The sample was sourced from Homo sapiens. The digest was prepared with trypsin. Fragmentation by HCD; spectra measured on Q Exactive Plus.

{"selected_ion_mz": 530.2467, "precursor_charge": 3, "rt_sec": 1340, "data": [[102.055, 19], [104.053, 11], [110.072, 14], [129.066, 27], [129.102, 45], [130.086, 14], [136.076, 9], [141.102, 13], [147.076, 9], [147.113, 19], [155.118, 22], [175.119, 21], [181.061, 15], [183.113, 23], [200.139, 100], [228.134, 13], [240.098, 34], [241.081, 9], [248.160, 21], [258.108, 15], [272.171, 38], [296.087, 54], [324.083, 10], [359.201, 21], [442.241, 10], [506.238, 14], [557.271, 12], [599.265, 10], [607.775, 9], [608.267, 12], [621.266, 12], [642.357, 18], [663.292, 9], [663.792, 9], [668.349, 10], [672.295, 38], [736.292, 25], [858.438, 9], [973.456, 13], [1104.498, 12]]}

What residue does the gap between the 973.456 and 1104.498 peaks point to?
Between the peaks lies a gap of 131.042, matching methionine (M), for which the residue mass is 131.040.

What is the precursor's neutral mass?
The calculation (m/z − 1.00728) × 3 returns 1587.718 Da.

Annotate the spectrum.
mz,ion
147.11,y1
248.16,y2
642.36,y5
858.44,y7
973.46,y8
1104.50,y9
228.13,b2
129.10,y1-H2O
130.09,y1-NH3
607.78,y10-H2O^2+
608.27,y10-NH3^2+
672.30,y11-H2O^2+
200.14,a2
102.06,E immonium
104.05,M immonium
110.07,H immonium

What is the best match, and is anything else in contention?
{"NIEQMDTDHKETK": 0.99}

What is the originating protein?
Thyroid receptor-interacting protein 11 (TRIP11, Q15643), residues 781 to 793.